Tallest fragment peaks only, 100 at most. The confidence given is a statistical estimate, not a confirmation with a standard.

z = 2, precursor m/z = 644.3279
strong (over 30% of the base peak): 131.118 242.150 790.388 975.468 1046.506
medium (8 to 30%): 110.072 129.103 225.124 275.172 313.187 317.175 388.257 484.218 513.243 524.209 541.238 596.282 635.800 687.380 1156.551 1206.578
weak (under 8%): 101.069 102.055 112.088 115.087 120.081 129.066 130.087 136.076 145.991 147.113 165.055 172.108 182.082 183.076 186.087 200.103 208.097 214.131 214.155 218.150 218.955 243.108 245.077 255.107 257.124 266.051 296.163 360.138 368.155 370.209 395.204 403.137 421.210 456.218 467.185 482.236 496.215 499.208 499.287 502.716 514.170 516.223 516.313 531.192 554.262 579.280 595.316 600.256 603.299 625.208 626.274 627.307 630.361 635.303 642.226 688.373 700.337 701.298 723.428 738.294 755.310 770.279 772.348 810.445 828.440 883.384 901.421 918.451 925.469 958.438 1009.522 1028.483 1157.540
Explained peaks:
y1 +K 147.11
y2 +A 218.15
y3 +G 275.17
y4 +I 388.26
y5 +Q 516.31
y6 +N 630.36
y7 +G 687.38
y8 +C 790.39
y9 +Q 918.45
y10 +G 975.47
y11 +A 1046.51
b2 +IQ 242.15
b3 +A 313.19
b4 +G 370.21
b8 772.35
y1-18 129.10
y1-17 130.09
y5-17 499.29
y9-17 901.42
y10-17 958.44
y12-17 1157.54
b2-17 225.12
b3-17 296.16
b8-17 755.31
a2 214.16
int(AG) 129.07
int(QA-28) 172.11
int(GQ) 186.09
int(QA) 200.10
int(NQ) 243.11
int(QAG) 257.12
int(QCGN) 403.14
Call: IQAGQCGNQIGAK
Confidence: low, 50%
Not ruled out: LQAGQCGNQIGAK [low, 50%]
I/L variants: identical fragment masses.
Observed mass: 1286.641 Da

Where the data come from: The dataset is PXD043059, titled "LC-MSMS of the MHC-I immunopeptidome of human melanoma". Material from Homo sapiens was analysed. The sample: extract: MHC class I immunoprecipitated peptides. These are peptides measured without any protease digest. Acquired on orbitrap.